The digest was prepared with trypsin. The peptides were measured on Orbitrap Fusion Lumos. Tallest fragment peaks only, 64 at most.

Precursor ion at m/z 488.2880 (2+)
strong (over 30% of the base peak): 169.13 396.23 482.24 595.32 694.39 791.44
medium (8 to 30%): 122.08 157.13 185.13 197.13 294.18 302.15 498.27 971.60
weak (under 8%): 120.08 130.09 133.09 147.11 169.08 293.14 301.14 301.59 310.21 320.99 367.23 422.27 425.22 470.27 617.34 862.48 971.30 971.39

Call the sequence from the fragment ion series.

At charge 2+, a precursor m/z of 488.2880 gives a neutral mass of 974.561 Da.

Series: y; read from: C-terminus; start: water plus a proton (19.018):
y1 147.11: +128.09 = K
y2 294.18: +147.07 = F
y3 425.22: +131.04 = M
y4 482.24: +57.02 = G
y5 595.32: +113.08 = L/I
y6 694.39: +99.07 = V
y7 791.44: +97.05 = P
y8 862.48: +71.04 = A
Delta (MH+ - last y): 113.09 = L/I

So the match is LAPVLGMFK, and its mass works out to 974.562 Da. The mass differences alone cannot distinguish L from I.

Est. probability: 0.99
Ions assigned: immonium F 120.08 | y1-NH3 130.09 | y1 147.11 | a2 157.13 | int(PV-CO) 169.13 | b2 185.13 | int(PV) 197.13 | y2 294.18 | int(LGM) 302.15 | int(PVL) 310.21 | int(PVLG) 367.23 | y7^2+ 396.23 | y3 425.22 | y4 482.24 | int(PVLGM) 498.27 | y5 595.32 | y6 694.39 | y7 791.44 | y8 862.48